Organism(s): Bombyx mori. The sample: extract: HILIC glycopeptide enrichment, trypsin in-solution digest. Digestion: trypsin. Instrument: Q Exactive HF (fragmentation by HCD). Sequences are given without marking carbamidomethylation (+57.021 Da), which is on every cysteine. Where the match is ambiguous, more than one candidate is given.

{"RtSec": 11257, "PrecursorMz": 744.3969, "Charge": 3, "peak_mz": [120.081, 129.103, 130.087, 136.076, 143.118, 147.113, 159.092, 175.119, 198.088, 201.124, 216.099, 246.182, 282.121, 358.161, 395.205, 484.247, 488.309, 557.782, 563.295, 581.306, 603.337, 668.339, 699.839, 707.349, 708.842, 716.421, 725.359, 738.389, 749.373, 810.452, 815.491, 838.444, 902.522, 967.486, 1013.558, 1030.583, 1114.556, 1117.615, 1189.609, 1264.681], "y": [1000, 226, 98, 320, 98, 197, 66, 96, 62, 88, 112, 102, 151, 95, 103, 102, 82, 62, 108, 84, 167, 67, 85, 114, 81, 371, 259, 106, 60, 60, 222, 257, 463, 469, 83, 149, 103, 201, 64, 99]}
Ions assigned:
120.081  imm F
129.103  y1-H2O
130.087  y1-NH3
147.113  y1
198.088  internal-SQ-H2O
201.124  internal-IS
216.099  internal-SQ
246.182  y2
282.121  b3
358.161  internal-IDE
395.205  b4
484.247  b10(2+)
488.309  y4
557.782  b11(2+)
563.295  b6-H2O
581.306  b6
603.337  y5
668.339  b7
699.839  b14-H2O(2+)
707.349  b8-H2O
708.842  b14(2+)
716.421  y6
725.359  b8
738.389  precursor-H2O(3+)
749.373  b15-H2O(2+)
810.452  a9
815.491  y7
838.444  b9
902.522  y8
967.486  b10
1013.558  y9-NH3
1030.583  y9
1114.556  b11
1117.615  y10
1264.681  y11
Candidates, best first:
1. SGHISVSGIEFSQSVIDEIVK [firm, 99%]
PTMs: none; Theoretical neutral mass: 2230.1481 Da; Precursor mass error: +9.3 ppm; Explained intensity: 90%; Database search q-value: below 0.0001; Source protein: Titin (A0A8R2HRS7); Protein positions: 1536-1556; Protein's organism: Bombyx mori; Precursor neutral mass: 2230.169 Da; Stretches of unproven order: S1-H3, S5-V6, E18-I19